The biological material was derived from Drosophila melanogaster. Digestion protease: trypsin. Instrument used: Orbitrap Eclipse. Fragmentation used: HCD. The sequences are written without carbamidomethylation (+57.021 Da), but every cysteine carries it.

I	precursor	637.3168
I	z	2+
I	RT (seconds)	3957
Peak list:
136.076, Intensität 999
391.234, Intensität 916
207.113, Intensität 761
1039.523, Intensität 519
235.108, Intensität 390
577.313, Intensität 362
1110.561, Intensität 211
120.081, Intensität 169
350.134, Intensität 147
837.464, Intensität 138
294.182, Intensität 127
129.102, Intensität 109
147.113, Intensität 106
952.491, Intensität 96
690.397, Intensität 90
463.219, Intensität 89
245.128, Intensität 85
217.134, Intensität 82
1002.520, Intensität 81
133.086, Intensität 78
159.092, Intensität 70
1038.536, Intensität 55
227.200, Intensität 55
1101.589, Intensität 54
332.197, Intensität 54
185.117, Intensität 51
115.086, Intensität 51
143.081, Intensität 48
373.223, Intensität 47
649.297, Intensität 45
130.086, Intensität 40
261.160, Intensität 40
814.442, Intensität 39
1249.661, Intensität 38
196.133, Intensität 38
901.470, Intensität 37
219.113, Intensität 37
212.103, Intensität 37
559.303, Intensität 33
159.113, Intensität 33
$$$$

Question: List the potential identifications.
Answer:
  YASN(deam)FLWPFK	99%

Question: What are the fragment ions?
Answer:
- 136.076: Imm-Y
- 391.234: y(3)
- 207.113: a(2)
- 1039.523: y(8)
- 235.108: b(2)
- 577.313: y(4)
- 1110.561: y(9)
- 120.081: Imm-F
- 350.134: int SN(deam)F
- 837.464: y(6)
- 294.182: y(2)
- 129.102: y(1)-H2O
- 147.113: y(1)
- 952.491: y(7)
- 690.397: y(5)
- 463.219: int SN(deam)FL
- 245.128: int PF
- 217.134: int PF-CO
- 159.092: Imm-W
- 373.223: y(3)-H2O
- 130.086: y(1)-NH3
- 261.160: int FL
- 559.303: y(4)-H2O

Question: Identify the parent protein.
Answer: Large ribosomal subunit protein uL30 (RpL7, P32100), residues 207 to 216.

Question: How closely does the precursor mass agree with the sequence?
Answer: Calc. m/z 637.3162, error +0.9 ppm.

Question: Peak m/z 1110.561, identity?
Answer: m/z 1110.561 is assigned as y(9), that is, the last 9 residues (ASNFLWPFK), charge 1+.